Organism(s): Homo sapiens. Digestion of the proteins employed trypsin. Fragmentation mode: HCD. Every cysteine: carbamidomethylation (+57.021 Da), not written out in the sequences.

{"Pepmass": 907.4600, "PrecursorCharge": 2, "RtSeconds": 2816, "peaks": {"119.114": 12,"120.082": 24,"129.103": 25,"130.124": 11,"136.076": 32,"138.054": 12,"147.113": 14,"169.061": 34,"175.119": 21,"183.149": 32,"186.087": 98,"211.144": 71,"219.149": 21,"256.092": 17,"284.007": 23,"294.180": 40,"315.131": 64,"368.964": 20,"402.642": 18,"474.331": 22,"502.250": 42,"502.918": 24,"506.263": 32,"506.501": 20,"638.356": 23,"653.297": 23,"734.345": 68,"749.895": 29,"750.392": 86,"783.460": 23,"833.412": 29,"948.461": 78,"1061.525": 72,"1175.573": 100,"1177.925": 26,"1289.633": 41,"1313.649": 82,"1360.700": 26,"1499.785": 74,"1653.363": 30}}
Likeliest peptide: NAEPLIN[Deamidated]LDVNNPDFK
Posterior probability: 0.65
Alternatives: NAEPLINLDVNNPDFK isolated at M+1 [0.20]
Protein: RNA transcription, translation and transport factor protein (RTRAF, Q9Y224)
Species: Homo sapiens
Peaks accounted for for the leading candidate: immonium F at 120.082 | y1-H2O at 129.103 | y1 at 147.113 | b2-NH3 at 169.061 | internal PL-CO at 183.149 | b2 at 186.087 | internal PL at 211.144 | y2 at 294.180 | b3 at 315.131 | y4 at 506.263 | b6 at 638.356 | y6 at 734.345 | y13++ at 750.392 | y7 at 833.412 | y8 at 948.461 | y9 at 1061.525 | y11 at 1289.633 | y13 at 1499.785